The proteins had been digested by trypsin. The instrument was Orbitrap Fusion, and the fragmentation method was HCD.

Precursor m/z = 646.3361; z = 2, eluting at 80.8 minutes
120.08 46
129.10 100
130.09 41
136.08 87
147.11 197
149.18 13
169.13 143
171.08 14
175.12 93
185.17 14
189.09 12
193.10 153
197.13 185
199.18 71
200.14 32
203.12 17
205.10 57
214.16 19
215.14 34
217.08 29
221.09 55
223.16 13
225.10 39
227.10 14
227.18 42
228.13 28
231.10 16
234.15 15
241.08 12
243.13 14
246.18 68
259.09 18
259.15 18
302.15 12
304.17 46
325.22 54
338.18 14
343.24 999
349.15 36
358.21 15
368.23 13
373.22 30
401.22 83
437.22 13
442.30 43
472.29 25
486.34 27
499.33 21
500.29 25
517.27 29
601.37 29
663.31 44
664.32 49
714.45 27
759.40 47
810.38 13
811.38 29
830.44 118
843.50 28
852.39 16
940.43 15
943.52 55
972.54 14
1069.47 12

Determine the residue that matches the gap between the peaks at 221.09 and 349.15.
Taking the difference yields 128.06, in agreement with glutamine (Q), residue mass 128.06.

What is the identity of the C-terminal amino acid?
Residue: arginine (R).

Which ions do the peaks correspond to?
- Y immonium, 136.08
- y1+, 175.12
- a2+, 193.10
- b2+, 221.09
- b3+, 349.15
- y4+, 517.27
- y6+, 759.40
- y7+, 830.44
- y8+, 943.52

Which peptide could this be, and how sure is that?
GYQIALENIDR
Match confidence: very strong